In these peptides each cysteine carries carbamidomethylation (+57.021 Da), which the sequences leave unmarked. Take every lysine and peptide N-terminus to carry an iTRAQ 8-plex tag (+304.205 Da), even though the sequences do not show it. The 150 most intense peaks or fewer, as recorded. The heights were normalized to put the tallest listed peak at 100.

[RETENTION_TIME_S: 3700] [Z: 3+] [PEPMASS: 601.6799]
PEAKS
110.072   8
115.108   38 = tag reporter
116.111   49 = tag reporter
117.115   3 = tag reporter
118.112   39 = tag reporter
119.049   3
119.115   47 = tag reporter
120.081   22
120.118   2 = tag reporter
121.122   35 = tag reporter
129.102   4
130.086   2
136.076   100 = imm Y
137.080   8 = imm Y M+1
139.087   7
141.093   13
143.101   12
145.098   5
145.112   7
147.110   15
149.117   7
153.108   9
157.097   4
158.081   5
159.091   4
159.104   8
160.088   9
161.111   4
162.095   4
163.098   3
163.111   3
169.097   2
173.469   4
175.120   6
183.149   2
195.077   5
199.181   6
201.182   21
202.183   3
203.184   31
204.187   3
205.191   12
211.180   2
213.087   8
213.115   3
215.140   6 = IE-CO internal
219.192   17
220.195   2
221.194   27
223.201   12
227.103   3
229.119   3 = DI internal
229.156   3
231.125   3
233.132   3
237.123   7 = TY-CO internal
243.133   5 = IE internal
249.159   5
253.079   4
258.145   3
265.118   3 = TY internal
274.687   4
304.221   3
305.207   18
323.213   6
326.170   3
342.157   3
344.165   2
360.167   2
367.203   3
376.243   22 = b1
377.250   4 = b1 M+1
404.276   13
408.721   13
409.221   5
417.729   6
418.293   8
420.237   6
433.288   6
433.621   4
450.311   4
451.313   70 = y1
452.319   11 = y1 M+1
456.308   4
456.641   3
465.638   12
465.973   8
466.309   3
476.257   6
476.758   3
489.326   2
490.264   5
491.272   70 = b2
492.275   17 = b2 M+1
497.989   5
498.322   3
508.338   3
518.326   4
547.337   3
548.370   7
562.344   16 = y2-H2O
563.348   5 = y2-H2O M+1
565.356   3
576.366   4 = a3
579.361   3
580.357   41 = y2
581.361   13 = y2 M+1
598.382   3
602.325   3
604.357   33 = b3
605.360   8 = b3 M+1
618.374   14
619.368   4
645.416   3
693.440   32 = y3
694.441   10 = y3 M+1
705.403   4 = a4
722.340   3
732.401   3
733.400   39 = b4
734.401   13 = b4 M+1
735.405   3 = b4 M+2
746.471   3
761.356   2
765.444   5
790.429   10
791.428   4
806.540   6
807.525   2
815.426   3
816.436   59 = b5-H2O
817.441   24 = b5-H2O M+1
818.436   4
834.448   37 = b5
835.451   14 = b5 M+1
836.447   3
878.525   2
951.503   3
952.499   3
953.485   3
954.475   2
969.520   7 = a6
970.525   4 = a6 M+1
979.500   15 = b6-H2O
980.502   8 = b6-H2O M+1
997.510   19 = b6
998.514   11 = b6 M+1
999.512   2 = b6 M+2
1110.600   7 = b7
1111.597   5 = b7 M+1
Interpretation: ADIETYLLEK (confidence 0.99)
Modifications: only the fixed ones
Formula: C68[13C]14H135N17[15N]2O25
Calculated monoisotopic mass: 1802.0287 Da
Precursor error: -6.0 ppm
Measured neutral mass: 1802.018 Da
Cleavage: one end was not made by the enzyme
Stretches of unproven order: none

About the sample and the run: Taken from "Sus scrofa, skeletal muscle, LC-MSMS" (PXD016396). Taxon: Sus scrofa domesticus. Conditions of this sample: run type: fraction series; strain: Duroc x Landrace x Large White crossbred; material: longissimus dorsi skeletal muscle; multiplexed diets: control (1.31% lysine), lysine deficiency (0.83% lysine), lysine rescue, pooled reference; fraction: 10. Digestion: trypsin. Mass spectrometer Orbitrap Fusion, fragmentation HCD.